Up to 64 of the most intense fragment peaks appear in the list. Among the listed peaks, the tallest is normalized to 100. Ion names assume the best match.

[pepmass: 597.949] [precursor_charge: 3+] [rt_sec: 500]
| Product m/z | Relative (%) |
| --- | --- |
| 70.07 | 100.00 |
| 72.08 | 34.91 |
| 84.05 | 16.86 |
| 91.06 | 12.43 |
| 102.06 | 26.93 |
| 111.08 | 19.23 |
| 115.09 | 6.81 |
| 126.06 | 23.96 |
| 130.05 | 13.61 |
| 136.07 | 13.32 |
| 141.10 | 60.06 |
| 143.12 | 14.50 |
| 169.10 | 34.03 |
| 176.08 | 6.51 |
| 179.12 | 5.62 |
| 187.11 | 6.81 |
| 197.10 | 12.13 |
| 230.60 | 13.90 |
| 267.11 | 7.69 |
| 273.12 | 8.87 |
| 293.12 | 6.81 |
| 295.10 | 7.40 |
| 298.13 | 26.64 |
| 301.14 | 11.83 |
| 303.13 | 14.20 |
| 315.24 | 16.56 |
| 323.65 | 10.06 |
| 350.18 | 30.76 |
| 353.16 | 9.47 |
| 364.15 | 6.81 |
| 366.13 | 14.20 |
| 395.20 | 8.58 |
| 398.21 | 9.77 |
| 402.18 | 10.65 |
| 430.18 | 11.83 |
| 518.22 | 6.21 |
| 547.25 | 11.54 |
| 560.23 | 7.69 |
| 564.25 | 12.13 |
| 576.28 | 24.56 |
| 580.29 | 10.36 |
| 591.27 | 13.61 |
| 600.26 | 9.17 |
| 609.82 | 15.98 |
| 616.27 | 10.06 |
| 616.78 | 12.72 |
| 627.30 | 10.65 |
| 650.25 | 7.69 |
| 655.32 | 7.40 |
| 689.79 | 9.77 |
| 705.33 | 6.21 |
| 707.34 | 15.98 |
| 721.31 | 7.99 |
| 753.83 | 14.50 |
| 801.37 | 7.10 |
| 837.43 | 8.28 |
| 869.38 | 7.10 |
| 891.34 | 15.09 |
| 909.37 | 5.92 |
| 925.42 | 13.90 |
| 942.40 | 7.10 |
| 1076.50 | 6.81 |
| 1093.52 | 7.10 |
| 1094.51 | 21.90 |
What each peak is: 70.07: imm(P) | 72.08: imm(V) | 84.05: imm(E-18) | 102.06: imm(E) | 136.07: imm(Y) | 179.12: b2-18 | 303.13: int QSS | 353.16: y5^2 | 402.18: int HYT | 518.22: int PAGYE | 547.25: y9^2 | 576.28: y4 | 600.26: int PAEQSS | 689.79: y12-17^2 | 705.33: y5 | 753.83: y13-18^2 | 925.42: y7 | 1076.50: y9-17 | 1093.52: y9
ID: VPAEQSSPAGYEHYTR, highly likely
Formula: C78H114N22O27; Share of listed intensity explained: 36%; Backbone bonds with an ion: 4 of 15; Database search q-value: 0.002; Protein match: Tektin (408558, A0A7M7R6A2)

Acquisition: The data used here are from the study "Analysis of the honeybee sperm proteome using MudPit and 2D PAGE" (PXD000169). In terms of species, the sample is from Apis mellifera. The sample: material: sperm; time: adult male, 2-3 weeks after emergence; method: MudPIT, strong cation exchange then C18, Agilent QTOF. The proteins were cleaved with trypsin.